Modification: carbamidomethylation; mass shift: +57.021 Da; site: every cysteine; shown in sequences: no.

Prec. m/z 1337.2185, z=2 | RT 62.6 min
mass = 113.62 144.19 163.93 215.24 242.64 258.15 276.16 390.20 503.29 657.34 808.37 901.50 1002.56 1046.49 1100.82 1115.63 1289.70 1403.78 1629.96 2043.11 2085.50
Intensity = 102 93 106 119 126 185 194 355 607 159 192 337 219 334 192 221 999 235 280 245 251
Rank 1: IVSDQNM(+15.99)QILLLSSLTGDLLLNEK 90%
Modifications: oxidation on M7
Molecular formula: C116H201N29O40S
Monoisotopic mass: 2672.4306 Da
Explained intensity: 56%
Bond coverage: 7 of 23
Organism: Homo sapiens
Matched peaks: 1289.70 [y12], 503.29 [y4], 390.20 [y3], 901.50 [y8], 1115.63 [y10], 1002.56 [y9], 276.16 [y2], 258.15 [y2-H2O]

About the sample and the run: The sample was sourced from Homo sapiens. Proteolysis was carried out with trypsin. Precursors were fragmented using HCD.